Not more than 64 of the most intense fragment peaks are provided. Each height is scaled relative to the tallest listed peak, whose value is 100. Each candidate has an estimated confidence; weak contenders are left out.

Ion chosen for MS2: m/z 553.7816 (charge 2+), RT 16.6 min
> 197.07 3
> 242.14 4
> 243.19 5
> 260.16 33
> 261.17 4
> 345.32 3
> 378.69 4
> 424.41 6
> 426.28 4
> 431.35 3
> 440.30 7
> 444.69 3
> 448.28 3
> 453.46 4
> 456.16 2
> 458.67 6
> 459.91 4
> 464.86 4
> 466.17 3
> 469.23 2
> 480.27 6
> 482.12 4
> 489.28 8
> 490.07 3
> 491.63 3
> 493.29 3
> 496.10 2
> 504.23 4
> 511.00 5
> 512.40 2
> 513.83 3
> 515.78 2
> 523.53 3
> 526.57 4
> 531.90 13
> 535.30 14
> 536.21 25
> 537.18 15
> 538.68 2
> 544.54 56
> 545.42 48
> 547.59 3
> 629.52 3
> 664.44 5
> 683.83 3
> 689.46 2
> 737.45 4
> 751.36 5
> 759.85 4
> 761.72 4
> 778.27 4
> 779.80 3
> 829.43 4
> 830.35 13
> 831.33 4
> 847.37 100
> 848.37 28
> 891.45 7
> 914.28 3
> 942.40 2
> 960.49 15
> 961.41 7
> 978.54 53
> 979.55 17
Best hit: KSINEC[+57.0215]DLK (high)
Modified residues: carbamidomethylation on C6 | Chemical formula: C45H79N13O17S | Matched intensity: 57% | Bond coverage: 5 of 8 | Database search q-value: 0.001
Peak annotations: y2-NH3 243.19, y2 260.16, b4-NH3 426.28, y4 535.30, precursor-H2O++ 544.54, b7-H2O 829.43, b7-NH3 830.35, b7-NH3 iso1 831.33, b7 847.37, b7 iso1 848.37, y7 891.45, b8-H2O 942.40, b8 960.49, y8 978.54, y8 iso1 979.55

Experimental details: Origin (species): Trypanosoma brucei. Conditions of this sample: material: cell lysate; treatment: affinity pull-down with TbUMSBP2 bait; extract: high-salt eluate, SDS-PAGE gel band, tryptic digest. Digestion protease: trypsin. Instrument: LTQ Orbitrap, CID. Expect fragment mass errors of up to 0.5 m/z.